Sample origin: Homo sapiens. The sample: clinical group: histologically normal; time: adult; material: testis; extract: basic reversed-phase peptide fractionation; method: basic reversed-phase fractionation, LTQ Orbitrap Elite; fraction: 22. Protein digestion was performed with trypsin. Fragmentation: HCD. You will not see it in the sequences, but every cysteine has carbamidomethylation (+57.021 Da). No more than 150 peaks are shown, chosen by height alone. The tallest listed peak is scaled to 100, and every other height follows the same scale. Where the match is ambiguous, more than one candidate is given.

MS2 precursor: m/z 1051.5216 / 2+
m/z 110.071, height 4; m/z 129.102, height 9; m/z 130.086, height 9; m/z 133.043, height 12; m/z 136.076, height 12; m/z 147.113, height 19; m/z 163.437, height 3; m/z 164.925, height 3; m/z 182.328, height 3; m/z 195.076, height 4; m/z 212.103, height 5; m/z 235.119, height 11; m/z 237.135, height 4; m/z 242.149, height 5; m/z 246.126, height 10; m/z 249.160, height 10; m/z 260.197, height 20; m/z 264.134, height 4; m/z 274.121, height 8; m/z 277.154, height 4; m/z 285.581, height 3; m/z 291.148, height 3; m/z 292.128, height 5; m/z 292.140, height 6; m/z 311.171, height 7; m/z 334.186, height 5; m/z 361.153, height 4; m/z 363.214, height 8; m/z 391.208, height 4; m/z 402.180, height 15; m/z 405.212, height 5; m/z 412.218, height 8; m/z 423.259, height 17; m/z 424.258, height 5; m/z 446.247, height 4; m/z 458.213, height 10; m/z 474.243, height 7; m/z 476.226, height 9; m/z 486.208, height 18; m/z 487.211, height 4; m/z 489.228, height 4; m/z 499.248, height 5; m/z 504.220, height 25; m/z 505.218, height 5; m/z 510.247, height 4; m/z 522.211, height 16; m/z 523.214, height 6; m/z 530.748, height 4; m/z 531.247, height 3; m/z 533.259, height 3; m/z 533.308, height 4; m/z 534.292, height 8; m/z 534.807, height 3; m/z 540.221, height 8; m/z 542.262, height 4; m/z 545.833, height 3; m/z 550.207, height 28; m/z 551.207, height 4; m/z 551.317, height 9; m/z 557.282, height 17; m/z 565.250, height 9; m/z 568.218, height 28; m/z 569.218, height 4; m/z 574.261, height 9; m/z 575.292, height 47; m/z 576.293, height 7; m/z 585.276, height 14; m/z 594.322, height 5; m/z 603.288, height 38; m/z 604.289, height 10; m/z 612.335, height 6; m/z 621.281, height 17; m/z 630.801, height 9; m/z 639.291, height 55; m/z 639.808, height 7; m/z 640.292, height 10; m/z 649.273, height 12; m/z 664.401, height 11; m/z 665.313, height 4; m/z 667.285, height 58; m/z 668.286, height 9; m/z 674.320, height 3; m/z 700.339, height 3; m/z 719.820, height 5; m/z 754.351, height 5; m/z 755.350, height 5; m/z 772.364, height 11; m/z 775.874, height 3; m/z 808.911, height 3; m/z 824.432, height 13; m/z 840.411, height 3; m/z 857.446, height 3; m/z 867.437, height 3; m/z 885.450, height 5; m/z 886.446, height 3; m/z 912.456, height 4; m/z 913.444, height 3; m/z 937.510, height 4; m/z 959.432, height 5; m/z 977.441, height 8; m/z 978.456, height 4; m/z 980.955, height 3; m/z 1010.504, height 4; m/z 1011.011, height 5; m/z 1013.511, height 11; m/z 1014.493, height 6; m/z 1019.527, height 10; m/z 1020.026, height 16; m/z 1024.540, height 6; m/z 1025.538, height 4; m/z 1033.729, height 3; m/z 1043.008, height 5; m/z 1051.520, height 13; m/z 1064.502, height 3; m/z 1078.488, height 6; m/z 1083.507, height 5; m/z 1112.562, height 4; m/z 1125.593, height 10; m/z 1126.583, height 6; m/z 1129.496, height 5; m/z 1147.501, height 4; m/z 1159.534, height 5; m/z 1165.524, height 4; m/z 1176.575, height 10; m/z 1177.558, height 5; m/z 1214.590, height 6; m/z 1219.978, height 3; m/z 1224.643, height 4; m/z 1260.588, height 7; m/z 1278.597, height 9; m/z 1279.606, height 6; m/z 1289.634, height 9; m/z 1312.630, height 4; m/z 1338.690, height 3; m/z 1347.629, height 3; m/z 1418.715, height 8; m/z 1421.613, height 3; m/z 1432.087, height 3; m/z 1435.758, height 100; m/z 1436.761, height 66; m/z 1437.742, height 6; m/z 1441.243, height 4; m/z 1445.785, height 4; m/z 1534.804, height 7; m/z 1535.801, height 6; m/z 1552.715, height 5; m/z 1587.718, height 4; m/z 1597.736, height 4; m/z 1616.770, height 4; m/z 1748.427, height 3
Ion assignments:
- imm. H, 110.071
- y1-H2O, 129.102
- y1-NH3, 130.086
- imm. C(cam), 133.043
- imm. Y, 136.076
- y1, 147.113
- internal PN, 212.103
- internal PH, 235.119
- internal HV, 237.135
- internal LQ, 242.149
- internal LC-CO, 246.126
- internal YI-CO, 249.160
- y2, 260.197
- internal QY-CO, 264.134
- internal LC, 274.121
- internal YI, 277.154
- internal QY, 292.128
- internal GPH, 292.140
- internal VPN, 311.171
- internal PHV, 334.186
- internal SLC, 361.153
- internal GPHV, 391.208
- internal CLQ, 402.180
- internal LQY, 405.212
- internal PNVT, 412.218
- y3, 423.259
- b9^2, 489.228
- internal PNVTS, 499.248
- b5-CH4SO, 504.220
- b10-H2O^2, 530.748
- b10-H2O^2 iso1, 531.247
- y4-H2O, 533.308
- y4-NH3, 534.292
- a5, 540.221
- b5-H2O, 550.207
- b5-H2O iso1, 551.207
- y4, 551.317
- b5, 568.218
- b5 iso1, 569.218
- b11-H2O^2, 574.261
- b6-CH4SO, 603.288
- b6-CH4SO iso1, 604.289
- internal PNVTSL, 612.335
- b12-H2O^2, 630.801
- a6, 639.291
- b12^2, 639.808
- a6 iso1, 640.292
- b6-H2O, 649.273
- y5, 664.401
- b6, 667.285
- b6 iso1, 668.286
- b7-CH4SO, 700.339
- b13^2, 719.820
- y6, 824.432
- b15^2, 840.411
- b9-CH4SO, 913.444
- y7, 937.510
- b9-H2O, 959.432
- b9, 977.441
- b17^2, 978.456
- b10-CH4SO, 1014.493
- p-CH4SO^2, 1019.527
- p-CH4SO^2 iso1, 1020.026
- y8, 1024.540
- y8 iso1, 1025.538
- p-NH3^2, 1043.008
- p^2, 1051.520
- b10, 1078.488
- y9, 1125.593
- b11-H2O, 1147.501
- b11, 1165.524
- y10, 1224.643
- b12-H2O, 1260.588
- b12, 1278.597
- b12 iso1, 1279.606
- y11, 1338.690
- y12-NH3, 1418.715
- b13-NH3, 1421.613
- y12, 1435.758
- y12 iso1, 1436.761
- y13, 1534.804
- y13 iso1, 1535.801
Candidate: EM[Oxidation]GPHVPNVTSLCLQYIK (confidence 0.99)
Chemical formula: C92H148N24O28S2; Calculated monoisotopic mass: 2101.0336 Da; Intensity explained: 69%; Bonds covered: 13 of 17; Stretches of unproven order: E1-H5